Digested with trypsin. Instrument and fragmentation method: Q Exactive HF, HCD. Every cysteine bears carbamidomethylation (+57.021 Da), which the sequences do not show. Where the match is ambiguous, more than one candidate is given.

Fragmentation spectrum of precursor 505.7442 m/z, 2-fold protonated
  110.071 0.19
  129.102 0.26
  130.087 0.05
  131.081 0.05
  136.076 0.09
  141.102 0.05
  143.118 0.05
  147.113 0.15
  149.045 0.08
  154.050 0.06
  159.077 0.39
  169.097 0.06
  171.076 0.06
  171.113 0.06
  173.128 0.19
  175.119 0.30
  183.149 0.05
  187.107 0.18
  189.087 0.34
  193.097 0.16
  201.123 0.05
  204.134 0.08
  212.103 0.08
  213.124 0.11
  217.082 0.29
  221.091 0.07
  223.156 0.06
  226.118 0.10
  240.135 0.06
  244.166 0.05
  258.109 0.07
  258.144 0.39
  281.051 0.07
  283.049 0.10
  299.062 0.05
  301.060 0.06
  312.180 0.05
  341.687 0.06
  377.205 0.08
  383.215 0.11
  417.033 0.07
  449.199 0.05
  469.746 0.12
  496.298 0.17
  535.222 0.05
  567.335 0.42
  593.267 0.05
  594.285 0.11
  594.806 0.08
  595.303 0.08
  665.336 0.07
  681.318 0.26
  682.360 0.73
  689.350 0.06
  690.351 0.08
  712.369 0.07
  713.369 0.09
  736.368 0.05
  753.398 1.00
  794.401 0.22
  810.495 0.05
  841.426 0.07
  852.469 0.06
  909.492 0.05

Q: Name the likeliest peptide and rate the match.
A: SELSGNFEK - 99%

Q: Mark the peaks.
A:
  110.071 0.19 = n/a
  129.102 0.26 = y1-H2O
  130.087 0.05 = y1-NH3
  131.081 0.05 = n/a
  136.076 0.09 = n/a
  141.102 0.05 = n/a
  143.118 0.05 = n/a
  147.113 0.15 = y1
  149.045 0.08 = n/a
  154.050 0.06 = n/a
  159.077 0.39 = n/a
  169.097 0.06 = n/a
  171.076 0.06 = n/a
  171.113 0.06 = n/a
  173.128 0.19 = n/a
  175.119 0.30 = n/a
  183.149 0.05 = n/a
  187.107 0.18 = n/a
  189.087 0.34 = a2
  193.097 0.16 = n/a
  201.123 0.05 = n/a
  204.134 0.08 = n/a
  212.103 0.08 = n/a
  213.124 0.11 = n/a
  217.082 0.29 = b2
  221.091 0.07 = n/a
  223.156 0.06 = n/a
  226.118 0.10 = n/a
  240.135 0.06 = n/a
  244.166 0.05 = n/a
  258.109 0.07 = n/a
  258.144 0.39 = y2-H2O
  281.051 0.07 = n/a
  283.049 0.10 = n/a
  299.062 0.05 = n/a
  301.060 0.06 = n/a
  312.180 0.05 = n/a
  341.687 0.06 = n/a
  377.205 0.08 = n/a
  383.215 0.11 = n/a
  417.033 0.07 = n/a
  449.199 0.05 = n/a
  469.746 0.12 = n/a
  496.298 0.17 = n/a
  535.222 0.05 = n/a
  567.335 0.42 = n/a
  593.267 0.05 = n/a
  594.285 0.11 = y5
  594.806 0.08 = n/a
  595.303 0.08 = n/a
  665.336 0.07 = n/a
  681.318 0.26 = y6
  682.360 0.73 = n/a
  689.350 0.06 = n/a
  690.351 0.08 = n/a
  712.369 0.07 = n/a
  713.369 0.09 = n/a
  736.368 0.05 = n/a
  753.398 1.00 = n/a
  794.401 0.22 = y7
  810.495 0.05 = n/a
  841.426 0.07 = n/a
  852.469 0.06 = n/a
  909.492 0.05 = n/a

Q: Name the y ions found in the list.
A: y1, y5, y6 and y7.

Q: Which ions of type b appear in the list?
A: b2.